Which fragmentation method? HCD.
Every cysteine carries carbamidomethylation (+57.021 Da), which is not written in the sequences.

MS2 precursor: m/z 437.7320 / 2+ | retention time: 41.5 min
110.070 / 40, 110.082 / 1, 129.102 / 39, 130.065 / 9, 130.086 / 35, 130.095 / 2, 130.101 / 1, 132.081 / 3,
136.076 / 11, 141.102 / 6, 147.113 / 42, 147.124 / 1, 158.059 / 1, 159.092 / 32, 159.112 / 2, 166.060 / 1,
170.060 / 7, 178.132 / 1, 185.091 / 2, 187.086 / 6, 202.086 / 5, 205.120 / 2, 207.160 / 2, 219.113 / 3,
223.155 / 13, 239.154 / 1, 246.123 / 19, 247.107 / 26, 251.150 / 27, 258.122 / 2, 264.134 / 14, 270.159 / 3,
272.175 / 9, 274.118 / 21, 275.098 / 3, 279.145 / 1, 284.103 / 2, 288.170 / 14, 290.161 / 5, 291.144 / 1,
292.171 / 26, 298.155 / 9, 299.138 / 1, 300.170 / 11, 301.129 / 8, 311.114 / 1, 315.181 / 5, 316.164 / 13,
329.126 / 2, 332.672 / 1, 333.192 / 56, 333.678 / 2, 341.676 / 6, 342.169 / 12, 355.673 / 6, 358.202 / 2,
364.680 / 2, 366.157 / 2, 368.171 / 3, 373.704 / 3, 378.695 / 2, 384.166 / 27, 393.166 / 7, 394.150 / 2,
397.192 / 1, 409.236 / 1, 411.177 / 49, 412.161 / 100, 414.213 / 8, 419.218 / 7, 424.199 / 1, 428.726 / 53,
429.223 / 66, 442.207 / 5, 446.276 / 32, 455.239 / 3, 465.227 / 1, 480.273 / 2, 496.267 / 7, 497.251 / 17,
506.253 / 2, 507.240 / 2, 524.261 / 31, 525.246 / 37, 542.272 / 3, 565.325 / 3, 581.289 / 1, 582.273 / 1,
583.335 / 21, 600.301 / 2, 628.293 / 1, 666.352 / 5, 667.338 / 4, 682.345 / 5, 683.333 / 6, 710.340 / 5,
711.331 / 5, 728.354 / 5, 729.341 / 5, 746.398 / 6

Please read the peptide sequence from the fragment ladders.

The precursor ion (m/z 437.7320, charge 2+) has a neutral mass of 873.449 Da.

Beginning at water plus a proton (19.018), read the y ions from the C-terminus:
y1 147.113: +128.095 = K
y2 333.192: +186.079 = W
y3 446.276: +113.084 = L/I
y4 583.335: +137.059 = H
y5 746.398: +163.063 = Y
Difference between MH+ and the last y ion: 128.06 = Q

Here is the b series, read from the N-terminus and starting from a proton (1.007):
b ion 542.272: +541.265 = unidentified residues
b ion 728.354: +186.082 = W
Delta mass, final b ion to full peptide (MH+ minus water): 128.09 = K

For the matched peptide, QYHLWK, the calculated mass is 873.450 Da. The steps do not tell L from I, so the letters chosen there are not shown by the ladders.

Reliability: very high
Explained peaks:
m/z 147.11: y1
m/z 333.19: y2
m/z 446.28: y3
m/z 583.34: y4
m/z 292.17: y4 2+
m/z 746.40: y5
m/z 373.70: y5 2+
m/z 542.27: b4
m/z 728.35: b5
m/z 364.68: b5 2+
m/z 129.10: y1-H2O
m/z 130.09: y1-NH3
m/z 315.18: y2-H2O
m/z 316.16: y2-NH3
m/z 565.33: y4-H2O
m/z 274.12: b2-H2O
m/z 411.18: b3-H2O
m/z 412.16: b3-NH3
m/z 524.26: b4-H2O
m/z 525.25: b4-NH3
m/z 710.34: b5-H2O
m/z 711.33: b5-NH3
m/z 355.67: b5-H2O 2+
m/z 264.13: a2
m/z 428.73: p-H2O 2+
m/z 429.22: p-NH3 2+
m/z 223.16: internal HL-CO
m/z 251.15: internal HL
m/z 272.18: internal LW-CO
m/z 300.17: internal LW
m/z 301.13: internal YH
m/z 414.21: internal YHL
m/z 110.07: immonium H
m/z 136.08: immonium Y
m/z 159.09: immonium W